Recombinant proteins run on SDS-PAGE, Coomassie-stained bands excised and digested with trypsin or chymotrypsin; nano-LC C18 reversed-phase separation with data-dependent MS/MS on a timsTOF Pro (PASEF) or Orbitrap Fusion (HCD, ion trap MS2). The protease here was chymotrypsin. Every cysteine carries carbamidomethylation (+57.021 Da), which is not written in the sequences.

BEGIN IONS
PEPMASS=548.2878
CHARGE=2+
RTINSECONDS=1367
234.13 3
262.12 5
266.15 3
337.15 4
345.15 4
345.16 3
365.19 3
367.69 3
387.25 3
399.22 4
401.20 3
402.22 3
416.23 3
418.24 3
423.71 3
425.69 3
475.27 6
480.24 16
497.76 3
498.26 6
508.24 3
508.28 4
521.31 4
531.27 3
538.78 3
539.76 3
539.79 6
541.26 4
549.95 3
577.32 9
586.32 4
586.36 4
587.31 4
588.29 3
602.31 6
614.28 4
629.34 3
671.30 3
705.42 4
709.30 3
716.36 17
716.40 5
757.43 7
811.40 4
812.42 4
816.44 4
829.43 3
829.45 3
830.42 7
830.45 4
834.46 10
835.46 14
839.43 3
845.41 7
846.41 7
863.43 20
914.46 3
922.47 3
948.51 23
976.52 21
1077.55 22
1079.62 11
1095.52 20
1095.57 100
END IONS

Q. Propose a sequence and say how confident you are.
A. FNEKSKELT
Estimated probability: 0.99
Not ruled out: n/a

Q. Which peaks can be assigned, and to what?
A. 1095.57 (precursor+) | 948.51 (y8+) | 976.52 (b8+) | 863.43 (b7+) | 716.36 (b6-H2O+) | 480.24 (b8-NH3++) | 834.46 (y7+) | 577.32 (y5+) | 846.41 (b7-NH3+) | 845.41 (b7-H2O+) | 262.12 (b2+) | 705.42 (y6+) | 816.44 (y7-H2O+) | 234.13 (a2+) | 367.69 (b6++) | 588.29 (b5-H2O+)

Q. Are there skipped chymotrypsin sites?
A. Number missed: 2, directly after F1 and L8.